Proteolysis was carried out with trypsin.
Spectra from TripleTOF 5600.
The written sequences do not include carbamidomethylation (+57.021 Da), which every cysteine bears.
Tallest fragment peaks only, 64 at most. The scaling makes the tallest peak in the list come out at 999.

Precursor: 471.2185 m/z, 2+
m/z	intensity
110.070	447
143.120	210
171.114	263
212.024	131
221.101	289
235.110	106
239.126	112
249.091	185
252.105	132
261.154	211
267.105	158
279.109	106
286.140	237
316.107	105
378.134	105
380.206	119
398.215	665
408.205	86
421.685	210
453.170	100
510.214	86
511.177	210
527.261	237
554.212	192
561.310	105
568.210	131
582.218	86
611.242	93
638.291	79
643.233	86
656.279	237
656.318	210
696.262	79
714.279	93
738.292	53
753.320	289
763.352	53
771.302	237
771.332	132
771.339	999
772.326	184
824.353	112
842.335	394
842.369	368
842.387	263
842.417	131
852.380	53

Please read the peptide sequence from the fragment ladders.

The precursor at m/z 471.2185 with charge 2+ has a neutral mass of 940.422 Da.

y series, C-terminal end first, starting from the mass of water plus a proton (19.018):
y? 261.154: +242.136 = a gap, perhaps E + L/I, or K + N
y? 398.215: +137.061 = H
y? 527.261: +129.046 = E
y? 656.318: +129.057 = E
y? 771.332: +115.014 = D
y? 842.369: +71.037 = A
Intact peptide (MH+) less the final y ion: 99.06 = V

From the N-terminus, the b series, with one proton (1.007) as its origin:
b2 171.114: +170.107 = a gap, perhaps A + V, or G + L/I
b3 286.140: +115.026 = D
b? 738.292: +452.152 = a gap, not read here
Beyond the last b ion, up to the whole peptide (MH+, less water): 185.13 = a gap, perhaps G + K

Across the two ladders, b 738.292 to the complement of y 261.154: 57.01 = G

Putting the steps together: VADEEHG[gap 185.13]. This is not a full sequence.

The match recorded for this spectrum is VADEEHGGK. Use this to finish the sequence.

185.13 Da is GK, whose residues add up to 185.116.
Peptide mass: 940.425 Da (calculated).

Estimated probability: 99%
Peaks accounted for:
- 110.070: Imm-H
- 143.120: a2
- 171.114: b2
- 252.105: internal HGG
- 261.154: y3
- 267.105: internal EH
- 286.140: b3
- 380.206: y4-H2O
- 398.215: y4
- 421.685: y8++
- 453.170: internal EEHG
- 511.177: internal DEEH
- 527.261: y5
- 638.291: y6-H2O
- 656.318: y6
- 738.292: b7
- 753.320: y7-H2O
- 771.332: y7
- 824.353: y8-H2O
- 842.369: y8